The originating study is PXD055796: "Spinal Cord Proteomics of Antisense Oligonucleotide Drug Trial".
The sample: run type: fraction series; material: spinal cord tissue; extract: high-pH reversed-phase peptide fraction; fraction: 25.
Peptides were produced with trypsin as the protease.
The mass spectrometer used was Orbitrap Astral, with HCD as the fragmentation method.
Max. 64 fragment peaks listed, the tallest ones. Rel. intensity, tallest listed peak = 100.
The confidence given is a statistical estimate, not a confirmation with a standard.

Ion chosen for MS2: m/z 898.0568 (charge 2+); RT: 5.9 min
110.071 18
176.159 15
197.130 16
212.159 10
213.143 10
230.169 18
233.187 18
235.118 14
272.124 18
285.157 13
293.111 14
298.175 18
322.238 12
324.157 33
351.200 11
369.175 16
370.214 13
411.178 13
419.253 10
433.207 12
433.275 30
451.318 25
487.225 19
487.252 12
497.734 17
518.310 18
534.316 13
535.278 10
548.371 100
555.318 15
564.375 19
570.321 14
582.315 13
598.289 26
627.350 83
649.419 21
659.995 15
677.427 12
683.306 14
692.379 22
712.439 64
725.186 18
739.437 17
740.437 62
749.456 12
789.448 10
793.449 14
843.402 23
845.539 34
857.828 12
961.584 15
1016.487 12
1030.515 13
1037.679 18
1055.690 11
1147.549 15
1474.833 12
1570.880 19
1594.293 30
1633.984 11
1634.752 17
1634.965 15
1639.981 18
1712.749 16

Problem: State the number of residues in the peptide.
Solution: Residue count: 11.

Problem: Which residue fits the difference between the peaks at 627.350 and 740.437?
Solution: The gap comes to 113.087. The residue that fits is leucine or isoleucine (L/I), residue mass 113.084.

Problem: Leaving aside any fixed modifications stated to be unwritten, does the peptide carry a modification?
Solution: Yes - a TMTpro tag on the N-terminus and a TMTpro tag on K11.

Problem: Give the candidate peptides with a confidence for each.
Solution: (tmtpro)-QHGIPIPVTPK(tmtpro)
Assignment confidence: 0.99

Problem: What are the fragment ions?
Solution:
| m/z | ion |
|---|---|
| 110.071 | imm(H) |
| 298.175 | internal PVT |
| 419.253 | b5 2+ |
| 433.275 | b1 |
| 451.318 | y1 |
| 548.371 | y2 |
| 627.350 | b3 |
| 649.419 | y3 |
| 712.439 | a4 |
| 740.437 | b4 |
| 845.539 | y5 |
| 1037.679 | y7-H2O |
| 1055.690 | y7 |

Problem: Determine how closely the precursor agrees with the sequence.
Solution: Compared with the calculated m/z (898.0579), the error amounts to -1.2 ppm.

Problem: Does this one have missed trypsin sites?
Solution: None present.

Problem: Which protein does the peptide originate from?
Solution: Argininosuccinate synthase (ASS1, P00966), residues 166 to 176.

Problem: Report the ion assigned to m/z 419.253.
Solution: That's b5 2+ at m/z 419.253, in other words the first 5 residues (QHGIP), charge 2+.